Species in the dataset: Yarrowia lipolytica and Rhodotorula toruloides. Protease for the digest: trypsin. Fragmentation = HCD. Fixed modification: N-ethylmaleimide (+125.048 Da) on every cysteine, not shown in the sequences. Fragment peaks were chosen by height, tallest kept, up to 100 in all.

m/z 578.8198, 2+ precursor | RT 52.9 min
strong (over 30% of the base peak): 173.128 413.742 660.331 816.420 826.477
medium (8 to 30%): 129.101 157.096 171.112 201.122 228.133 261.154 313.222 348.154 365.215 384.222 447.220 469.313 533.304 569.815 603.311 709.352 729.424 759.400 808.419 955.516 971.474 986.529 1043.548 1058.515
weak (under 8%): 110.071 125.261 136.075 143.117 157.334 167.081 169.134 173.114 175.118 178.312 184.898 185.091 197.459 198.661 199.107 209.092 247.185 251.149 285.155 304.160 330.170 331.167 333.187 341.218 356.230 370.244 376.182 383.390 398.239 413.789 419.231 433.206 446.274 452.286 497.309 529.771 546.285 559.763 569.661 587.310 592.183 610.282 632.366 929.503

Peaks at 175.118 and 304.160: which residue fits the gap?
Spacing 129.042 -> glutamate (E), residue mass 129.043.

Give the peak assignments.
a2 (143.117) | b2 (171.112) | y1 (175.118) | b3 (228.133) | internal GGLG (285.155) | y2 (304.160) | a4 (313.222) | b4 (341.218) | a5 (370.244) | b5 (398.239) | y3 (433.206) | a6 (469.313) | b6 (497.309) | y4 (546.285) | p-H2O²⁺ (569.815) | y5 (603.311) | y6 (660.331) | y7 (759.400) | y8 (816.420) | y9 (929.503) | y10 (986.529) | y11 (1043.548)

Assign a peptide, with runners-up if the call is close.
1) LGGLGVGGLEER 99%
Probable second peptide in the scan: SIEPPVSLASR [z=2] - b2 (201.122) | y3 (333.187) | y4 (446.274) | y5 (533.304) | y7 (729.424) | y8 (826.477) | y9 (955.516)